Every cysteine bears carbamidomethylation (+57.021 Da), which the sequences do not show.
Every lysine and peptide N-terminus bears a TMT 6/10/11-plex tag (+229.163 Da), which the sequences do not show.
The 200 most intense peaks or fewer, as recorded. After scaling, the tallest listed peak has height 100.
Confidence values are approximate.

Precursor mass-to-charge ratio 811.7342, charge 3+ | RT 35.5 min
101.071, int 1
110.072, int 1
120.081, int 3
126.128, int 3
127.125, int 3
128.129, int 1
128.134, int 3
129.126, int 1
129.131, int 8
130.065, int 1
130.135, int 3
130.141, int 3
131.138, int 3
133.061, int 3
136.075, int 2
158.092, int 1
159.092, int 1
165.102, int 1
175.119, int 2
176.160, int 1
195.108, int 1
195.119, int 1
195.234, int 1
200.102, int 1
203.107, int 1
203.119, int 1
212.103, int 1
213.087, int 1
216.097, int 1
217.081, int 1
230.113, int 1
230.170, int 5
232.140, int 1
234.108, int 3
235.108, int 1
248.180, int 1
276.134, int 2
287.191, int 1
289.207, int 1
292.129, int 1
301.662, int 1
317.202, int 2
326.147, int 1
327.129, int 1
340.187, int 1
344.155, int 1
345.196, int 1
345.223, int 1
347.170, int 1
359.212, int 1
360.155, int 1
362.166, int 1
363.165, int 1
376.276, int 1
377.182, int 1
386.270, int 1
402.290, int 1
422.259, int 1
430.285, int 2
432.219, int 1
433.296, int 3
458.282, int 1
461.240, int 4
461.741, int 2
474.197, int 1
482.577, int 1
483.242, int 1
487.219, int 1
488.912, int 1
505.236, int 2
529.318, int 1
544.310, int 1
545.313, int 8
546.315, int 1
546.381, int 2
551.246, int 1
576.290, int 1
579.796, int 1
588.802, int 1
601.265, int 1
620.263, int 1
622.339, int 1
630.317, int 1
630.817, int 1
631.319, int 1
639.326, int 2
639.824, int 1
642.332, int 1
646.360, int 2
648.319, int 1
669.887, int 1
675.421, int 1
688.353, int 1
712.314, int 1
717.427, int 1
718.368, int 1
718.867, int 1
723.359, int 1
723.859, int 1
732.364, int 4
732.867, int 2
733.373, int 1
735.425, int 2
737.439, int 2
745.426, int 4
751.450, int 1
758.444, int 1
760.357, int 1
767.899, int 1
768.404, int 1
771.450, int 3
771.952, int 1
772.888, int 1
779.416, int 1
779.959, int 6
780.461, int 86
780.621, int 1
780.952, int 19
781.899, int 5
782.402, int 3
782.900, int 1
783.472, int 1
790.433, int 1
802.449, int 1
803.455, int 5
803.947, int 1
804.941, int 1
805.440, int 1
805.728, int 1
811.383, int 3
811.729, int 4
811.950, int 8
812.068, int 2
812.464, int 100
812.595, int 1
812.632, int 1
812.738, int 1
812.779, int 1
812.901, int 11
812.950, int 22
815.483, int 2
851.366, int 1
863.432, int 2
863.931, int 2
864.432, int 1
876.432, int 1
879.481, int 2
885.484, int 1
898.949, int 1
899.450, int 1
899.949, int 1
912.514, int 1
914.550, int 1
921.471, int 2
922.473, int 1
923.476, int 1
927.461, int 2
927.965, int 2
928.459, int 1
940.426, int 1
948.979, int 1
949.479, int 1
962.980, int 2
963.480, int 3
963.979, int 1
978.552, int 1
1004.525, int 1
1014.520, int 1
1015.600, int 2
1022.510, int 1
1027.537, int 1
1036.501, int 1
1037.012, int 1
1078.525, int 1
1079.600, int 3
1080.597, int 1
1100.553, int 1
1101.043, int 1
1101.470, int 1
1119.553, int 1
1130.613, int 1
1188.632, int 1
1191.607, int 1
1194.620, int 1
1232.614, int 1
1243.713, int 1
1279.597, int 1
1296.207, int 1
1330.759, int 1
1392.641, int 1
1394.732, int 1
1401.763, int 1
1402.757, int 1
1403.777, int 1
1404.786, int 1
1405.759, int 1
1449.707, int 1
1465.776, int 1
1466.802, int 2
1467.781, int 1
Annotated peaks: y1 +N 133.061 | y2 +T 234.108 | y3 +Q 362.166 | b1 +R 386.270 | b6 921.471 | b6²⁺ 461.240 | b9²⁺ +PAS 588.802 | b10²⁺ +T 639.326 | b11²⁺ +W 732.364 | b12²⁺ +V 781.899 | b13²⁺ +Y 863.432 | b14²⁺ +A 898.949 | b15²⁺ +G 927.461 | b16²⁺ +A 962.980 | y2-H2O 216.097 | y2-NH3 217.081 | y3-H2O 344.155 | y6-NH3 620.263 | b9-H2O²⁺ 579.796 | b10-H2O²⁺ 630.317 | b11-H2O²⁺ 723.359 | b12-H2O²⁺ 772.888 | p-H2O³⁺ 805.728 | p³⁺ 811.729 | Q immonium 101.071 | H immonium 110.072 | F immonium 120.081 | Y immonium 136.075 | W immonium 159.092 | whole tag 230.170 | reporter ion 126.128 | reporter ion 127.125 | reporter ion 128.129 | reporter ion 128.134 | reporter ion 129.126 | reporter ion 129.131 | reporter ion 130.135 | reporter ion 130.141 | reporter ion 131.138 | b6²⁺+i 461.741 | b10-H2O²⁺+i 630.817 | b10-H2O²⁺+2i 631.319 | b10²⁺+i 639.824 | b11-H2O²⁺+i 723.859 | b11²⁺+i 732.867 | b11²⁺+2i 733.373 | b12²⁺+i 782.402 | b12²⁺+2i 782.900 | p³⁺+i 812.068 | b13²⁺+i 863.931 | b13²⁺+2i 864.432 | b14²⁺+i 899.450 | b14²⁺+2i 899.949 | b6+i 922.473 | b6+2i 923.476 | b15²⁺+i 927.965 | b15²⁺+2i 928.459 | b16²⁺+i 963.480 | b16²⁺+2i 963.979
Assignment: RPHGEDPASTWVYAGAFQTN (prob. 99%)
Elemental formula: C106[13C]4H158N29[15N]O33; Monoisotopic mass: 2432.1712 Da; Matched intensity: 23%; Bond coverage: 13 of 19; Peptide ends: one end was not made by the enzyme

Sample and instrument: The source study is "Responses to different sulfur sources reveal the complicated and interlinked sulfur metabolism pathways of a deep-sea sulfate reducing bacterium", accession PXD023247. The sample comes from Oceanidesulfovibrio marinus. Experimental condition: run type: fraction series; strain: CS1; material: cells. Protease for the digest: trypsin. Mass spectrometer: Q Exactive Plus. Fragmentation method: HCD.